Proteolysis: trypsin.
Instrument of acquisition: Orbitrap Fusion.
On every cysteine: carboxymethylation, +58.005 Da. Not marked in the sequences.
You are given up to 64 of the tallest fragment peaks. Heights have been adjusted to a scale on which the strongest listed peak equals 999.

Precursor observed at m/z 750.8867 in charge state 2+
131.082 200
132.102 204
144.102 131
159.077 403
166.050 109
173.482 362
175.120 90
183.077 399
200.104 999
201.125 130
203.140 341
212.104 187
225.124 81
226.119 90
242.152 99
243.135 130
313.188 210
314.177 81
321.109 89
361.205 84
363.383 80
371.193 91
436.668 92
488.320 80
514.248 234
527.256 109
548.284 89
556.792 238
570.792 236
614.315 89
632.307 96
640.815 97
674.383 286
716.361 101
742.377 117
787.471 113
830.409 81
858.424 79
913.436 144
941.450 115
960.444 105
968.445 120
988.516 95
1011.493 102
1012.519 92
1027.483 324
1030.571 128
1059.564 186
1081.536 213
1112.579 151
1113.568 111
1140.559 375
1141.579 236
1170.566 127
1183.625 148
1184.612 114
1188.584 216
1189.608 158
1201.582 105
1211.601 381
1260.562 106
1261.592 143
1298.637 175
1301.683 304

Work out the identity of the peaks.
y1 +L (132.102), y2 +A (203.140), y4 +AS (361.205), y9 (988.516), y10 +A (1059.564), y11 +E (1188.584), y12 +L (1301.683), b2 +AQ (200.104), b3 +L (313.188), b8 (913.436), b9 +N (1027.483), b9++ (514.248), b10 +L (1140.559), b10++ (570.792), b11 +A (1211.601), b12 +S (1298.637), y11-H2O (1170.566), b2-NH3 (183.077), b12-H2O++ (640.815), a10 (1112.579), p-NH3++ (742.377), AS-CO internal (131.082), AS internal (159.077), LE-H2O internal (225.124), QL internal (242.152), LE internal (243.135), QLE internal (371.193)

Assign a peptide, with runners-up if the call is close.
AQLEAERDNLASAL
Reliability: 0.99
Alternative assignments: none in contention

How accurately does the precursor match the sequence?
Computed m/z 750.8863, giving +0.6 ppm error.

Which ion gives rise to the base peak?
The signal at m/z 200.104 is annotated b2: the first 2 residues (AQ), charge 1+.

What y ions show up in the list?
y1, y2, y4, y9, y10, y11 and y12.

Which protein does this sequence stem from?
Paramyosin (MEDL_24660, A0A8S3RM96), residues 457 to 470.